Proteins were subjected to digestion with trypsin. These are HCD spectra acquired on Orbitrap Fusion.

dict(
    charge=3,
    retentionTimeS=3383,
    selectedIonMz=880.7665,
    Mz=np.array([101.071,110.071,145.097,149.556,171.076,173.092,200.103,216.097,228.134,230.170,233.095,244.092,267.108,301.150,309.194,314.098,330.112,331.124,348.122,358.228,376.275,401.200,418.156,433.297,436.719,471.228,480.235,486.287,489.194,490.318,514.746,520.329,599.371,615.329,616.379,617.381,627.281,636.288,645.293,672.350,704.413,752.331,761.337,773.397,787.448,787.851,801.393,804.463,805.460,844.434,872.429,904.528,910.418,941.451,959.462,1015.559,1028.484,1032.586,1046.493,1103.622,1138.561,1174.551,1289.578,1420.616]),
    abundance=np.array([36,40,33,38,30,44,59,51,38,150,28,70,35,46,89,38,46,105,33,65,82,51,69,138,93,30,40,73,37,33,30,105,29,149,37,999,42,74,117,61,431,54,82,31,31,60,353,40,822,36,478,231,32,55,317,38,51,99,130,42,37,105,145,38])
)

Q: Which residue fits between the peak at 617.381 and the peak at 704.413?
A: The observed gap, 87.032, agrees with the residue mass of serine (S), 87.032.

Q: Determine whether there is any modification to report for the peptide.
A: Yes, the peptide bears a TMT 6/10/11-plex tag on the N-terminus, oxidation on M11 and a TMT 6/10/11-plex tag on K21.

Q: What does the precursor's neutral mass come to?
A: Neutral mass = 3 × (m/z − 1.00728) = 2639.278 Da.

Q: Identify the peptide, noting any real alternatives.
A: [TMT6plex]-QQEGEASSQDM[Oxidation]TAQVTSPSGK[TMT6plex]
P(correct): 99%

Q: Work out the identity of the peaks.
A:
617.381 → y(4)
805.460 → y(6)
872.429 → b(6)
704.413 → y(5)
801.393 → b(5)
959.462 → b(7)
904.528 → y(7)
230.170 → cleaved tag
615.329 → b(3)
1289.578 → b(10)
433.297 → y(2)
1046.493 → b(8)
520.329 → y(3)
331.124 → internal-SQD
1174.551 → b(9)
1032.586 → y(8)
309.194 → y(4)^2
376.275 → y(1)
486.287 → b(2)
244.092 → internal-QD
418.156 → internal-SSQD
358.228 → b(1)
672.350 → b(4)
200.103 → internal-AQ
941.451 → b(7)-18
216.097 → internal-SQ
1028.484 → b(8)-18
301.150 → internal-TAQ
173.092 → internal-TA
1103.622 → y(9)
1015.559 → y(8)-17
228.134 → internal-QV
101.071 → immonium Q
844.434 → a(6)
145.097 → internal-TA-28
787.448 → y(6)-18
773.397 → a(5)
599.371 → y(4)-18